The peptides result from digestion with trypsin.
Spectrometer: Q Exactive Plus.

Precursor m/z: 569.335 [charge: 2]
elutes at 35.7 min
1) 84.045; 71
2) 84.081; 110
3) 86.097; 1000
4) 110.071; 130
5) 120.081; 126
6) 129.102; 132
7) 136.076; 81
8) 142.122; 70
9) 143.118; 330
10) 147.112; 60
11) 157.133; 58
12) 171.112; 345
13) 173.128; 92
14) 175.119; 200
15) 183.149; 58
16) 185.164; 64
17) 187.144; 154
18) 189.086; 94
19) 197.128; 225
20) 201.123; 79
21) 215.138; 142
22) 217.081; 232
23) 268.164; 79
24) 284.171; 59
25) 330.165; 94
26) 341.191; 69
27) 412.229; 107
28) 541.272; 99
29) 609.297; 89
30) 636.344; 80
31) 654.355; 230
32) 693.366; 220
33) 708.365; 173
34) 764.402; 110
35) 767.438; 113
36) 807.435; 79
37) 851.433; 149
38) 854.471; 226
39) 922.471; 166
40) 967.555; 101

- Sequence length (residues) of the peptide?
  Its length is 11 residues.

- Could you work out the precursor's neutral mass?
  Neutral mass = 2 × (m/z − 1.00728) = 1136.655 Da.

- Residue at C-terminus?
  K (lysine).

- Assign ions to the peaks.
  immonium E-H2O: 84.045
immonium K-NH3: 84.081
immonium L/I: 86.097
immonium H: 110.071
y1-H2O: 129.102
a2: 143.118
y1: 147.112
b2: 171.112
internal-LS-CO: 173.128
internal-LS: 201.123
y2: 284.171
y3: 341.191
y4: 412.229
y5: 541.272
y6-H2O: 636.344
y6: 654.355
y7: 767.438
y8: 854.471
y9: 967.555

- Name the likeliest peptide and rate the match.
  {"VALSLLEAGHK": 0.99}

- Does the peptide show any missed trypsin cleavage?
  None.

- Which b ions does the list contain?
  b2.